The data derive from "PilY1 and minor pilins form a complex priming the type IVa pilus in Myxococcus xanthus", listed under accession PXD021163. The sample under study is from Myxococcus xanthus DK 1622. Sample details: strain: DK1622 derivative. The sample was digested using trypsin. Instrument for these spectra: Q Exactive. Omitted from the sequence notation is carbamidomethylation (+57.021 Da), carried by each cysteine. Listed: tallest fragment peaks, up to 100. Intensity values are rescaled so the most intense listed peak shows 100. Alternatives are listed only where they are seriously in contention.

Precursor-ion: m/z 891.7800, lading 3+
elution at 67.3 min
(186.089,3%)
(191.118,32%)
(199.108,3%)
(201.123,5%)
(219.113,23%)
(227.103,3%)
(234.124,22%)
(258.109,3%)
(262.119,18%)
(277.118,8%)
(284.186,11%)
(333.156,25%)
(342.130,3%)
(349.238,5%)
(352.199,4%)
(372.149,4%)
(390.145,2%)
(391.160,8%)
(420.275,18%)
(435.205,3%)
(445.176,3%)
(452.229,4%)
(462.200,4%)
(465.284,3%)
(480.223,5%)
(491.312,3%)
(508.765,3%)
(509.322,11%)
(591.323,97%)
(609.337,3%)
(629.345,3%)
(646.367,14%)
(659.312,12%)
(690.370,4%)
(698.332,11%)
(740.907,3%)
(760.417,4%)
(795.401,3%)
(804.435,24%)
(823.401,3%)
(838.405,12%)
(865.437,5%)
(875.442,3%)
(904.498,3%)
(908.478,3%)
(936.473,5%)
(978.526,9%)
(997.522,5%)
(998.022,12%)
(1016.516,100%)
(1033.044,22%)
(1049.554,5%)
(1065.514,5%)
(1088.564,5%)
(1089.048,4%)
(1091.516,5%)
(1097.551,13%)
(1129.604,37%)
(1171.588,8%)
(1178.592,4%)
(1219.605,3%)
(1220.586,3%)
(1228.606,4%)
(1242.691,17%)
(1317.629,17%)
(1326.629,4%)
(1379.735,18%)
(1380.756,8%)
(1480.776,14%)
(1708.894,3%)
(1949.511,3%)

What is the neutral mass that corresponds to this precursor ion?
A neutral mass of 2672.318 Da follows from (m/z − 1.00728) × 3.

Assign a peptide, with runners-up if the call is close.
- AFNFEAGEVDITHLLPDSAPFQVR: firm, 99%

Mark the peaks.
y9 1016.516, y10 1129.604, a2 191.118, b3 333.156, y7 804.435, b2 219.113, int(FN-CO) 234.124, y19 2+ 1033.044, y12 1379.735, int(FN) 262.119, y11 1242.691, y13 1480.776, y5 646.367, y20 2+ 1097.551, int(FE) 277.118, int(NFE) 391.160, b4 480.223, y18 2+ 997.522, y20-H2O 2+ 1088.564, int(ITH) 352.199, int(NFEA) 462.200, y12 2+ 690.370, a4 452.229, y20-NH3 2+ 1089.048, y16 2+ 904.498, y15 1708.894, int(ITHL) 465.284, y13 2+ 740.907, y22-NH3 2+ 1219.605, y5-NH3 629.345, y9 2+ 508.765, int(EAG) 258.109

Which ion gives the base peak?
It is y9 at m/z 1016.516: the last 9 residues (PDSAPFQVR), charge 1+.

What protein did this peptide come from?
Lipoprotein (MXAN_5737, Q1D0E9), residues 142 to 165.

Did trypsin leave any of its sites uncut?
No, none.

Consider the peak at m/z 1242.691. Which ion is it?
The signal at m/z 1242.691 is annotated y11: the last 11 residues (LLPDSAPFQVR), charge 1+.